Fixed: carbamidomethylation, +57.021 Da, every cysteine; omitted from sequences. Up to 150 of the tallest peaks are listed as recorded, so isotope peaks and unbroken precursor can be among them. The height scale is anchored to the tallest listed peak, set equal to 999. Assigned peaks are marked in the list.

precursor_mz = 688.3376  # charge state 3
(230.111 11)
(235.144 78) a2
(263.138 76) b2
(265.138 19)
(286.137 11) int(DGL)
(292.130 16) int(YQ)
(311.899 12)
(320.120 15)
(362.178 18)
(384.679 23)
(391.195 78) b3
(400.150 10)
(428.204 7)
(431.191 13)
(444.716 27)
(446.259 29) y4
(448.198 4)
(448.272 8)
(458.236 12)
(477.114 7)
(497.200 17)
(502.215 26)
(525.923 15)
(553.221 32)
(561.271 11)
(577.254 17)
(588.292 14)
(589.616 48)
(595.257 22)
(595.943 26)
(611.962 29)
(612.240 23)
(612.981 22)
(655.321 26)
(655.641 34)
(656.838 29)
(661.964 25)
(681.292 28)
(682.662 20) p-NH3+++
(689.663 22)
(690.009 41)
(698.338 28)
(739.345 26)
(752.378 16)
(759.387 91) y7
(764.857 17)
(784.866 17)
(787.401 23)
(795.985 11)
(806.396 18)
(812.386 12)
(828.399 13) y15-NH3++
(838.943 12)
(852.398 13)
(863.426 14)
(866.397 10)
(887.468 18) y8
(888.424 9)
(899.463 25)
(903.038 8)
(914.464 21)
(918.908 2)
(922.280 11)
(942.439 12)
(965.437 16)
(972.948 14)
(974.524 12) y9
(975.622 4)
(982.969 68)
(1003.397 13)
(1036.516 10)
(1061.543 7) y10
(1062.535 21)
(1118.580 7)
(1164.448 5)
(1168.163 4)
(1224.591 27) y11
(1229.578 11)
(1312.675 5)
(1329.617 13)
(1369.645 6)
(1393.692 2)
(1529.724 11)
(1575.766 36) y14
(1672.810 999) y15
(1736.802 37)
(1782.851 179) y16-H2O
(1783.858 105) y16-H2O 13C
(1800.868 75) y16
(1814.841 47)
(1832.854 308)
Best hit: VYQPTYSYSSKPTDGLEK [90%]
Monoisotopic mass: 2061.9895 Da; Precursor mass error: +0.7 ppm; Measured neutral mass: 2061.991 Da; Specificity: one end was not made by the enzyme; Residues the ladder does not order: V1-Y2, T5-S7, P12-D14, G15-K18

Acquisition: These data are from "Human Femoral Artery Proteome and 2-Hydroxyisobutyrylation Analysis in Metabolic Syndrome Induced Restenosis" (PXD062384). Biological source: Homo sapiens. The enzyme used for digestion was trypsin. Measurements were performed with timsTOF Pro as the instrument. The peak lists were processed by MaxQuant, which moves fragments of known charge to their 1+ m/z.